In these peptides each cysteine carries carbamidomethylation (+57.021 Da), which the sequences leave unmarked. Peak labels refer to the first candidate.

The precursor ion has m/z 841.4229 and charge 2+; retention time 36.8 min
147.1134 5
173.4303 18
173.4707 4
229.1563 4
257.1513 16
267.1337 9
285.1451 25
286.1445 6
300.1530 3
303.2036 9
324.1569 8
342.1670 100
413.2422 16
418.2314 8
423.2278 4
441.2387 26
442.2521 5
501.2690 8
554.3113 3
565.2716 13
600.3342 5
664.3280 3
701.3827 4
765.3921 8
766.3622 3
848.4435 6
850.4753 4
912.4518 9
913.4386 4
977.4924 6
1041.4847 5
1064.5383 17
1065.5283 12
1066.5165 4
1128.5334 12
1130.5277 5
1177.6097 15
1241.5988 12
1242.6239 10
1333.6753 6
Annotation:
147.1134  y1
229.1563  y2-17
257.1513  a2
267.1337  b2-18
285.1451  b2
303.2036  y3
324.1569  b3-18
342.1670  b3
413.2422  a4
418.2314  y4
423.2278  b4-18
441.2387  b4
501.2690  y5-64
554.3113  b5
565.2716  y5
600.3342  y6-64
664.3280  y6
701.3827  y7-64
765.3921  y7
912.4518  y8
977.4924  y9-64
1041.4847  y9
1128.5334  y10
1177.6097  y11-64
1241.5988  y11
Possible identities:
1. [+42.0106]-IEGVLSEFTVM[+15.9949]DGVK, probability 85%
Modified residues: acetylation on the N-terminus and oxidation on M11
Calculated monoisotopic mass: 1680.8280 Da
Explained intensity: 76%
Backbone bonds with an ion: 12 of 14
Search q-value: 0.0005
From protein: DNA-directed RNA polymerase subunit alpha (rpoA, Q8RE44)
Protein positions: 60-74
Protein's organism: Fusobacterium nucleatum
Precursor neutral mass: 1680.831 Da
Stretches of unproven order: I1-E2, G13-V14

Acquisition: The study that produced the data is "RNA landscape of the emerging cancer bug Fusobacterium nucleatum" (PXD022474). Taxonomy: Fusobacterium nucleatum subsp. nucleatum ATCC 23726. Recorded for this sample: strain: ATCC 23726. Proteins were subjected to digestion with trypsin. Instrument and fragmentation method: Orbitrap Fusion, HCD.